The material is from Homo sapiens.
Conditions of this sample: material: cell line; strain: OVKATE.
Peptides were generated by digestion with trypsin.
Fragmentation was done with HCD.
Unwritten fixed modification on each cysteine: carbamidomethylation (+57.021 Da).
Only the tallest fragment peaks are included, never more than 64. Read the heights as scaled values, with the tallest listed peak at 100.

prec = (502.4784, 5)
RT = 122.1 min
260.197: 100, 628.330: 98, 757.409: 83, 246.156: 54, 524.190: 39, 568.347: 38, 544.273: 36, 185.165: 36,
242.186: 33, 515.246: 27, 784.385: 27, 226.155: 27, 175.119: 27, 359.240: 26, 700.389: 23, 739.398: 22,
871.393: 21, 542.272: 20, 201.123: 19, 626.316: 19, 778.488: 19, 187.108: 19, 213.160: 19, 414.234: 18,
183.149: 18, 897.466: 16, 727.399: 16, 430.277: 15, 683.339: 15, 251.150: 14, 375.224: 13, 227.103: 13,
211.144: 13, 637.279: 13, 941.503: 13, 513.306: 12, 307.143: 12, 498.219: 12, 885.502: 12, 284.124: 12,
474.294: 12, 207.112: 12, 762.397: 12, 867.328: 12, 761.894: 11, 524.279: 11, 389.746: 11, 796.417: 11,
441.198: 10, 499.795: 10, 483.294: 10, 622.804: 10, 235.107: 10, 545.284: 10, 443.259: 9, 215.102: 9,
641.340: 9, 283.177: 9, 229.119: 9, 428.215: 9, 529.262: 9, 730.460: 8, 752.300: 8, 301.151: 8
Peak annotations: 260.197: y2 +LK, 375.224: y3 +D, 474.294: y4 +V, 700.389: y6 +PE, 757.409: y7 +G, 885.502: y8 +K, 443.259: y8^2, 499.795: y9^2 +L, 242.186: b2 +IK, 414.234: b4 +GD, 513.306: b5 +V, 628.330: b6 +D, 727.399: b7 +V, 739.398: y7-H2O, 641.340: y12-H2O^2, 283.177: internal GPK, 284.124: internal GPE, 301.151: internal KGD, 441.198: internal PEVD, 626.316: internal PKVEGD
Assignment: IKGDVDVTGPKVEGDLKGPEVDLK, probability 99%
Modifications: none
Chemical formula: C110H186N28O38
Bonds covered: 12 of 23
Protein: Neuroblast differentiation-associated protein AHNAK (AHNAK, Q09666)
Measured neutral mass: 2507.356 Da